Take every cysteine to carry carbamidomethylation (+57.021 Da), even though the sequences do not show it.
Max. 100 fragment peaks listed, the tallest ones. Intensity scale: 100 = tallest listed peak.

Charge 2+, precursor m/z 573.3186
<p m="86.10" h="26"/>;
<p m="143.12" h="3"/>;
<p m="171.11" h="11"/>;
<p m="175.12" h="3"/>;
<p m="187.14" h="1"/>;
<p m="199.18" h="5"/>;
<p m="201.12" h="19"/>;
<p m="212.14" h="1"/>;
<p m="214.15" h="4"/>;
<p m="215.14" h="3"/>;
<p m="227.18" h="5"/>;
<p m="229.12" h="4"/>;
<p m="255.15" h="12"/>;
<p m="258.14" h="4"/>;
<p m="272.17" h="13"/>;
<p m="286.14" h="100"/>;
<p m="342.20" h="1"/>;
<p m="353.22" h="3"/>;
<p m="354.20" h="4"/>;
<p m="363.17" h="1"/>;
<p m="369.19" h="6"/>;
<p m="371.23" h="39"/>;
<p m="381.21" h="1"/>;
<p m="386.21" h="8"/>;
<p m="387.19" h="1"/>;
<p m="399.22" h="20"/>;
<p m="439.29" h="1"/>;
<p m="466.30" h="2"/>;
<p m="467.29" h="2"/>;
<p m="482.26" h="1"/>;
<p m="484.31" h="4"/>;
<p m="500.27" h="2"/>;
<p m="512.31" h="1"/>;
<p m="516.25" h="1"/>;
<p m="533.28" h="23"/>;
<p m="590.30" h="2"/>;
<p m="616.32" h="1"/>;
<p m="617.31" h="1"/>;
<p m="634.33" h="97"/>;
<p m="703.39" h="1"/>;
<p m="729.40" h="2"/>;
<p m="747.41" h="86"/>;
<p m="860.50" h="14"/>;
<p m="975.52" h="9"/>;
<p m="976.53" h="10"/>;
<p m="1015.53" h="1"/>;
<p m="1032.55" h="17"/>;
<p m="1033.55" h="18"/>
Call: LGDIITFNPR
Reliability: near certain, 99%
Alternative assignments: -
Modifications: none
Molecular formula: C52H84N14O15
Calculated monoisotopic mass: 1144.6241 Da
Precursor error: -1.2 ppm
Matched intensity: 96%
Bond coverage: 9 of 9
Residues the ladder does not order: none
Marked peaks: 175.12 y(1), 272.17 y(2), 386.21 y(3), 533.28 y(4), 634.33 y(5), 747.41 y(6), 860.50 y(7), 975.52 y(8), 1032.55 y(9), 171.11 b(2), 286.14 b(3), 399.22 b(4), 512.31 b(5), 255.15 y(2)-17, 369.19 y(3)-17, 516.25 y(4)-17, 616.32 y(5)-18, 617.31 y(5)-17, 729.40 y(6)-18, 381.21 b(4)-18, 143.12 a(2), 258.14 a(3), 371.23 a(4), 484.31 a(5), 187.14 internal IT-28, 199.18 internal II-28, 201.12 internal DI-28, 215.14 internal IT, 227.18 internal II, 229.12 internal DI, 342.20 internal DII, 363.17 internal TFN, 86.10 Imm-L/I, 976.53 y(8) isotope, 1033.55 y(9) isotope

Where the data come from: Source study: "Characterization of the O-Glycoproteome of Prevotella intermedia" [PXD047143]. The sample was prepared from Prevotella intermedia ATCC 25611 = DSM 20706. Recorded for this sample: strain: ATCC 25611. Proteolytic enzyme: trypsin. MS/MS acquired on Orbitrap Fusion Lumos.